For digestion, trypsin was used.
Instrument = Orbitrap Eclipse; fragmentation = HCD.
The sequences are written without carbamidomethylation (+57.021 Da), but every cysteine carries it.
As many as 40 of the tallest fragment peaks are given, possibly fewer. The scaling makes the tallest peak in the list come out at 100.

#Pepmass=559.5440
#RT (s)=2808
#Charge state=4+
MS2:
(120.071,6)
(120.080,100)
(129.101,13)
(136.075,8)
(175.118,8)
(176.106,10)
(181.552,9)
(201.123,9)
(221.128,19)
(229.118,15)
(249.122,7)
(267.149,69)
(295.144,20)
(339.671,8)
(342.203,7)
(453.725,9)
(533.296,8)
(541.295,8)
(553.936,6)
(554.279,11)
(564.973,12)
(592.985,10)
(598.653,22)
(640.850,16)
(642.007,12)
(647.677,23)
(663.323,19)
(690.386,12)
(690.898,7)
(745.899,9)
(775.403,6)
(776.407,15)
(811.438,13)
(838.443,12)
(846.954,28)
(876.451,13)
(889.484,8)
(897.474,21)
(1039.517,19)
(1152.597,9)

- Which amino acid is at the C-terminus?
  Arginine (R)

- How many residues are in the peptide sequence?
  Residues: 18.

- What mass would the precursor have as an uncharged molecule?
  2234.147 Da [(m/z − 1.00728) × 4].

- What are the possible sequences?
  FFFTANQVKIYTNQEKTR
Confidence: 99%

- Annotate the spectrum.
  120.080 is immonium F, 267.149 is a2, 846.954 is y14++, 647.677 is y16+++, 598.653 is y15+++, 897.474 is y15++, 295.144 is b2, 221.128 is y5+++, 1039.517 is y8, 640.850 is y10++, 811.438 is y13++, 876.451 is y7, 564.973 is y14+++, 690.386 is y11++, 838.443 is y14-NH3++, 745.899 is y12-NH3++, 1152.597 is y9, 136.075 is immonium Y, 175.118 is y1, 533.296 is y4, 541.295 is y13+++, 249.122 is internal FT, 775.403 is y6

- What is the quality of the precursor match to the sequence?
  The computed m/z is 559.5444; the error is therefore -0.7 ppm.

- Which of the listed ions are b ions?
  b2.

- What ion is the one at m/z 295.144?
  That's b2 at m/z 295.144, in other words the first 2 residues (FF), charge 1+.